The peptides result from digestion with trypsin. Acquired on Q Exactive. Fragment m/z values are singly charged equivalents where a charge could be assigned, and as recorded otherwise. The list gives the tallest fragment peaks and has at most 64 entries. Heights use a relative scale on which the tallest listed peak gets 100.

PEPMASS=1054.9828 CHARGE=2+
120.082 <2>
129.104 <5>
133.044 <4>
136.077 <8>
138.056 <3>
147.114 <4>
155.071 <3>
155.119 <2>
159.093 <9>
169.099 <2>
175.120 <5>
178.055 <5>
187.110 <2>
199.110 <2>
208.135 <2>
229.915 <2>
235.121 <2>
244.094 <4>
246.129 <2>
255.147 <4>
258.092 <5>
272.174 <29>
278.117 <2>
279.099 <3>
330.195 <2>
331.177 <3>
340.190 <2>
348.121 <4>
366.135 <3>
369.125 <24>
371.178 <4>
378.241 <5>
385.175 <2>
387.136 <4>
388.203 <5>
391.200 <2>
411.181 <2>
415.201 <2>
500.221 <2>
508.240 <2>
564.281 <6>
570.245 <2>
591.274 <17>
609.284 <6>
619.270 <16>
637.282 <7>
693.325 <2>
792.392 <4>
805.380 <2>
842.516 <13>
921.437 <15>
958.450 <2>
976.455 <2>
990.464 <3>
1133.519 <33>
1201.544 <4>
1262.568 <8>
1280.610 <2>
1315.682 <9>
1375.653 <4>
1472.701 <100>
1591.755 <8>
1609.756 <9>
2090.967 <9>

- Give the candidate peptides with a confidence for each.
  EPC(+57.02)LHPLEPDEVEYEPR (confident, 99%)

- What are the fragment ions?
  {"imm C(cam)": 133.04, "imm Y": 136.08, "y1": 175.12, "a2": 199.11, "internal HP": 235.12, "y2-NH3": 255.15, "internal PC(+57.02)": 258.09, "y2": 272.17, "internal PLE": 340.19, "b3-H2O": 369.13, "internal PC(+57.02)L": 371.18, "b3": 387.14, "internal C(+57.02)LH": 411.18, "b4": 500.22, "internal PC(+57.02)LH": 508.24, "y4": 564.28, "internal PDEVE": 570.25, "a5": 609.28, "b5-H2O": 619.27, "b5": 637.28, "y5": 693.33, "y6": 792.39, "y13++": 805.38, "y7": 921.44, "b8-H2O": 958.45, "b8": 976.46, "y16++": 990.46, "y9": 1133.52, "y10": 1262.57, "y11": 1375.65, "y12": 1472.70, "y13-H2O": 1591.76, "y13": 1609.76}

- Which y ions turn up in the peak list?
  y1, y2, y4, y5, y6, y7, y9, y10, y11, y12, y13 and y16.

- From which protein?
  Leucyl-cystinyl aminopeptidase (LNPEP, Q9UIQ6), residues 33 to 49.